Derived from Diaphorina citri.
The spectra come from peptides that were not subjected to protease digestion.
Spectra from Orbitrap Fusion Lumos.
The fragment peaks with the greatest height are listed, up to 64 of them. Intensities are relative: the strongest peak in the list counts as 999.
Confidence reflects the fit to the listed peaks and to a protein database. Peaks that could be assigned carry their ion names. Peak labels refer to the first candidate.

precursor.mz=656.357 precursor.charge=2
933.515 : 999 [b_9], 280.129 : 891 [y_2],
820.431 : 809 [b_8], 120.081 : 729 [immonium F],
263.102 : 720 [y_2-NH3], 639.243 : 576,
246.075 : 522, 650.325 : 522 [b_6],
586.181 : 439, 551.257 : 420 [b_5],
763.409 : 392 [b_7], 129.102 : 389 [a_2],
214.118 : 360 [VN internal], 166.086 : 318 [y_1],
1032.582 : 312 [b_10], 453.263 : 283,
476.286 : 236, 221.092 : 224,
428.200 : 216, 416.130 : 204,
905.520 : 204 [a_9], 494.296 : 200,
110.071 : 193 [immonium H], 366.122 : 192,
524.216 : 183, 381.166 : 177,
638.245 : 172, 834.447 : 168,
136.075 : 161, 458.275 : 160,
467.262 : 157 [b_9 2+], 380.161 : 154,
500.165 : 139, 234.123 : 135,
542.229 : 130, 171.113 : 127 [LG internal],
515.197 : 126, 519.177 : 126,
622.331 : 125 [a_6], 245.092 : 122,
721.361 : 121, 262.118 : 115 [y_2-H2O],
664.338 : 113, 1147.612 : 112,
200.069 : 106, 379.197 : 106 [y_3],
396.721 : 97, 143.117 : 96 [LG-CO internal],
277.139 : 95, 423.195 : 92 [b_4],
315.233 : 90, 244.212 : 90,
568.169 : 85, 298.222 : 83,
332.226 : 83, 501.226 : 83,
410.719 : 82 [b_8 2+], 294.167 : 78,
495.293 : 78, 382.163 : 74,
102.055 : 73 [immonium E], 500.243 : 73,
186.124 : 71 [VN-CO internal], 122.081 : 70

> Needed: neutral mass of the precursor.
The value is 1310.699 Da, the product of (m/z − 1.00728) and 2.

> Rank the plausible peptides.
1) VGEHQVLGLVNF [almost certain, 99%]

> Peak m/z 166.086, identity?
That's y_1 at m/z 166.086, in other words the last residue (F), charge 1+.

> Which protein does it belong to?
Chorion class high-cysteine HCB protein 13-like (LOC103507681, A0A1S3CYF9), residues 26 to 37.

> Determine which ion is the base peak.
For m/z 933.515, the assignment is b_9: the first 9 residues (VGEHQVLGL), charge 1+.